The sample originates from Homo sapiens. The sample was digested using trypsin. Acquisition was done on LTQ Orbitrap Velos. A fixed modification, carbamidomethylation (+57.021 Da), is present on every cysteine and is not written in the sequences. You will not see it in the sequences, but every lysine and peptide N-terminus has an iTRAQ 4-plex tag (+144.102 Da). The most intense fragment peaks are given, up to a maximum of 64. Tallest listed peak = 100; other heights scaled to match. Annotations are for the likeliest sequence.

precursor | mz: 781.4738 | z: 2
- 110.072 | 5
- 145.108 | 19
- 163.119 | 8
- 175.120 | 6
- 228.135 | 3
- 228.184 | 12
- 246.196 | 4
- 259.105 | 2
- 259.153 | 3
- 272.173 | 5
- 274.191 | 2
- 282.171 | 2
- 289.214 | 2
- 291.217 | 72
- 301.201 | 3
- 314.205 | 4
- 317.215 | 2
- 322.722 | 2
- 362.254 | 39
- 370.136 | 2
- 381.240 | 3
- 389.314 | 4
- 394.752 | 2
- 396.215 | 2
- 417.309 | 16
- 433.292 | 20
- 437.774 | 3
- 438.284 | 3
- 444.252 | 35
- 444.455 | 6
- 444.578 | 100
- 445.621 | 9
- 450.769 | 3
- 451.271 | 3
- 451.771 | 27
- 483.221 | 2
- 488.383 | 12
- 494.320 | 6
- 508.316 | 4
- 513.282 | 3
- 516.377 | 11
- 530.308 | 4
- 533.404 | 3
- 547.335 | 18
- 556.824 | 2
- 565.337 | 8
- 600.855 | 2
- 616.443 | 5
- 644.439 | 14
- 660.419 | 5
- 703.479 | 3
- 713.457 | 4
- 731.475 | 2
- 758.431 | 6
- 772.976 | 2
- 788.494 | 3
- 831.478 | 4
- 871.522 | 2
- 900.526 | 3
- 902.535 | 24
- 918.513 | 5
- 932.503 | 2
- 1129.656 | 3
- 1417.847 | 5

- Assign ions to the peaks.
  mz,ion
291.217,y1+ +K
362.254,y2+ +A
433.292,y3+ +A
547.335,y4+ +N
660.419,y5+ +I
831.478,y7+ +GN
918.513,y8+ +S
417.309,b1+ +K
516.377,b2+ +V
644.439,b3+ +Q
731.475,b4+ +S
788.494,b5+ +G
394.752,b5++
902.535,b6+ +N
451.771,b6++
508.316,b7++ +I
1129.656,b8+ +N
565.337,b8++
600.855,b9++ +A
274.191,y1-NH3+
530.308,y4-NH3+
713.457,b4-H2O+
556.824,b8-NH3++
389.314,a1+
488.383,a2+
616.443,a3+
703.479,a4+
772.976,p-NH3++
228.135,internal VQ
259.105,internal SGN
145.108,whole tag

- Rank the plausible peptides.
  KVQSGNINAAK
Probability correct: 0.99

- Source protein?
  T-complex protein 1 subunit gamma (CCT3, P49368), residues 21 to 31.

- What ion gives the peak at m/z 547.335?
  Peak m/z 547.335 -> y4+: the last 4 residues (NAAK), charge 1+.

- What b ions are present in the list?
  b1, b2, b3, b4, b5, b6, b7, b8 and b9.